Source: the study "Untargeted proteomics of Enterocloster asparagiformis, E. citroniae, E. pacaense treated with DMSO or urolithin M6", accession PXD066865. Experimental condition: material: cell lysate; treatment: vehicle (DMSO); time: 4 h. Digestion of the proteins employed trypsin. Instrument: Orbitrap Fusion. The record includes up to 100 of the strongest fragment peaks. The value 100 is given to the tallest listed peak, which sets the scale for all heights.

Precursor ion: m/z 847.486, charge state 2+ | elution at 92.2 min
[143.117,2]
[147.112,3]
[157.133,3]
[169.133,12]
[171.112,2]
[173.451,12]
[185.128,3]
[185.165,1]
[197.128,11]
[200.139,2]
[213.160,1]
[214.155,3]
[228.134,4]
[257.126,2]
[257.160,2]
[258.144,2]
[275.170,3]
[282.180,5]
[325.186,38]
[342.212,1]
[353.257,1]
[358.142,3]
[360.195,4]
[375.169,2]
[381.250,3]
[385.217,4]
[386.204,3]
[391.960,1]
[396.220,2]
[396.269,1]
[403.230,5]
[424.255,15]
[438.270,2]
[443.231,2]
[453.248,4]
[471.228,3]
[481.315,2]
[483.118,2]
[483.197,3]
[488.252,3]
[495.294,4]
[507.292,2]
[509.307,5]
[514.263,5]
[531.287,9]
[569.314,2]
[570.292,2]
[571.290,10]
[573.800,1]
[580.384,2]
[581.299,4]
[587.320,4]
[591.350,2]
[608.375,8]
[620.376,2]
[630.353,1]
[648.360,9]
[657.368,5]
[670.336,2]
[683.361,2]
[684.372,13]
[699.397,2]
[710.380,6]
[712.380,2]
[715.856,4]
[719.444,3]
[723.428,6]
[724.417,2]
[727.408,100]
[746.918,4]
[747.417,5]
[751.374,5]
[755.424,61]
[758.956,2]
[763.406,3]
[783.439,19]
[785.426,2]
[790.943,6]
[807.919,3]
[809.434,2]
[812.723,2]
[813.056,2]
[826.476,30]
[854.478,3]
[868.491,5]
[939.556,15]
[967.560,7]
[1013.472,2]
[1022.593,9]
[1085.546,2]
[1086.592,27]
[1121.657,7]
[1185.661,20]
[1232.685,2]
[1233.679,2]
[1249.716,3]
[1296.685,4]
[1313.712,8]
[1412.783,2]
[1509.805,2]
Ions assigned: y6 (727.408); internal PVQ (325.186); y7 (826.476); y9 (1086.592); y10 (1185.661); y8 (939.556); internal PVQV (424.255); internal PVQVM[Oxidation]I (684.372); internal PV-CO (169.133); internal PV (197.128); internal PVQVM[Oxidation] (571.290); y9-CH4SO (1022.593); y4 (531.287); b6 (608.375); y11 (1313.712); b9 (967.560); y10-CH4SO (1121.657); y14^2 (790.943); y6-NH3 (710.380); b3 (282.180); y4-NH3 (514.263); y11^2 (657.368); b8 (868.491); b5 (509.307); y13-NH3^2 13C (747.417); y3 (403.230); internal VQ (228.134); y11-NH3 (1296.685); y13-NH3^2 (746.918); y3-H2O (385.217); internal PVQQQ (581.299); internal PVQQ (453.248); internal VM[Oxidation]I (360.195); y3-NH3 (386.204); b2 (185.128); y1 (147.112); y2 (275.170); a2 (157.133); internal QVM[Oxidation]I (488.252); b4 (381.250); y11-CH4SO (1249.716); a6 (580.384); y12 (1412.783); y2-NH3 (258.144); internal APVQ (396.220); a5 (481.315); y2-H2O (257.160); b6-NH3 (591.350); internal QVM[Oxidation] (375.169); internal VQ-CO (200.139); internal QQ (257.126); y5 (630.353); internal IV (213.160); internal IV-CO (185.165)
Proposed peptides: {"IAPVQVM[Oxidation]IVPVQQQK": "99%"}
Modified residues: oxidation on M7
Calculated mass: 1692.9597 Da
Intensity explained: 70%
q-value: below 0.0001
Precursor neutral mass: 1692.957 Da
Stretches of unproven order: none